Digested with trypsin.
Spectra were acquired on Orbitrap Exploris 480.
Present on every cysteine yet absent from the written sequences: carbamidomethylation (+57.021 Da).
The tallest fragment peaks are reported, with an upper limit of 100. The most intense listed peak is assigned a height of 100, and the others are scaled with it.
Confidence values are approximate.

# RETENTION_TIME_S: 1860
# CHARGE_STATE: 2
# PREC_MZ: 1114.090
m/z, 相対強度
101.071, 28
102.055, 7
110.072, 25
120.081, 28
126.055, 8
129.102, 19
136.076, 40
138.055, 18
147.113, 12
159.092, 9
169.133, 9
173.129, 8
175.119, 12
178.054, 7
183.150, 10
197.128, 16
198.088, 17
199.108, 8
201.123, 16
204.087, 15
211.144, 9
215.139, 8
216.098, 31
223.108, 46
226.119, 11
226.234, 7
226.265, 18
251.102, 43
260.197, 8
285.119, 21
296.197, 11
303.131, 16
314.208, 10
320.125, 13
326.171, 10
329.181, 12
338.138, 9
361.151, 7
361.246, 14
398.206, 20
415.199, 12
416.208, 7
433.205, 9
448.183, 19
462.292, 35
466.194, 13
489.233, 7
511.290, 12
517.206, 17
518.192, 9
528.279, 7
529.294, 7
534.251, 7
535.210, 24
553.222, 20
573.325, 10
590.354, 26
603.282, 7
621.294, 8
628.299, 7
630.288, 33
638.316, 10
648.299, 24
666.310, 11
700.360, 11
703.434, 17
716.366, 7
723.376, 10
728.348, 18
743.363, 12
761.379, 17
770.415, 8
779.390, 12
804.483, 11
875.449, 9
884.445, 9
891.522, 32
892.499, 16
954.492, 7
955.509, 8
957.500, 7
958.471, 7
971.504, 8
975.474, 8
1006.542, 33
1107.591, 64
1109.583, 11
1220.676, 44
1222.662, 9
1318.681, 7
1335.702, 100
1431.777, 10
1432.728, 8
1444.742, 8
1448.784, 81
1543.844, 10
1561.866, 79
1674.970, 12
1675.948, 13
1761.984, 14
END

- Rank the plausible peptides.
  SYSQSILLDLTDSTLQTTLK
Probability correct: 0.99
Runners-up: none found

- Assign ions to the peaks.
  101.071  Q immonium
129.102  y1-H2O
136.076  Y immonium
147.113  y1
173.129  SI-CO internal
197.128  LT-H2O internal
198.088  SQ-H2O internal
201.123  SI internal
215.139  LT internal
216.098  SQ internal
223.108  a2
251.102  b2
260.197  y2
285.119  SQS-H2O internal
296.197  SIL-H2O internal
303.131  SQS internal
314.208  SIL internal
320.125  b3-H2O
329.181  QSI internal
338.138  b3
361.246  y3
448.183  b4-H2O
462.292  y4
466.194  b4
535.210  b5-H2O
553.222  b5
573.325  y5-NH3
590.354  y5
638.316  a6
648.299  b6-H2O
666.310  b6
703.434  y6
761.379  b7-H2O
779.390  b7
804.483  y7
875.449  b8-NH3
891.522  y8
1006.542  y9
1107.591  y10
1220.676  y11
1318.681  y12-NH3
1335.702  y12
1448.784  y13
1561.866  y14
1761.984  y16